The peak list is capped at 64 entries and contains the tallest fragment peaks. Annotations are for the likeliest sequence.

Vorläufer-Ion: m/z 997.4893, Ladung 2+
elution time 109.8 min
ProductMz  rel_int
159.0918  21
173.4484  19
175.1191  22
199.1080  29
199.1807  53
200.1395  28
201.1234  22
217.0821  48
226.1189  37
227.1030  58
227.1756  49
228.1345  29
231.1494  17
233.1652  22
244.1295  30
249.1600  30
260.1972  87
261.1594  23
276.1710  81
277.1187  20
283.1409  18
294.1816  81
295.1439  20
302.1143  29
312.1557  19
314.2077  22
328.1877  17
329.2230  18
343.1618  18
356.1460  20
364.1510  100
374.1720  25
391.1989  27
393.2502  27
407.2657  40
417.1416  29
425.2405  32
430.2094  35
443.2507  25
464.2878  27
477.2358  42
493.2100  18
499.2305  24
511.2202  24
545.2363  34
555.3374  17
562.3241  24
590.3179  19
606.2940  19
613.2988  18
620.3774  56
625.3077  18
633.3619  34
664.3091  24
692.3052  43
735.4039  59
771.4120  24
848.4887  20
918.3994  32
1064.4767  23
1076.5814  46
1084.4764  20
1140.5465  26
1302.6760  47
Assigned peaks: 294.1816 y2, 393.2502 y3, 464.2878 y4, 620.3774 y6, 735.4039 y7, 848.4887 y8, 1076.5814 y10, 1302.6760 y12, 244.1295 b2, 430.2094 b3, 545.2363 b4, 692.3052 b5, 918.3994 b7, 276.1710 y2-H2O, 226.1189 b2-H2O, 227.1030 b2-NH3, 499.2305 b8-H2O++, 664.3091 a5, 228.1345 internal GVA, 343.1618 internal N(+0.98)GVA, 374.1720 internal FPE, 417.1416 internal DWD, 613.2988 internal PMLN(+0.98)GV, 159.0918 imm(W)
Suggested sequence: KDWDFPEPMLN(+0.98)GVAVFK
Confidence: 0.99
PTMs: deamidation on N11
Explained intensity: 44%

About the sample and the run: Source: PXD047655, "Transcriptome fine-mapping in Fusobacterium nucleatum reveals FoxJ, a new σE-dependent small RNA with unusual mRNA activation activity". Sampled organism(s): Fusobacterium nucleatum subsp. nucleatum ATCC 23726. The sample: strain: ATCC 23726; material: cells; genome: NZ_CP028109.1. Proteins were proteolysed with trypsin. Note that the data were acquired on Orbitrap Fusion with HCD fragmentation.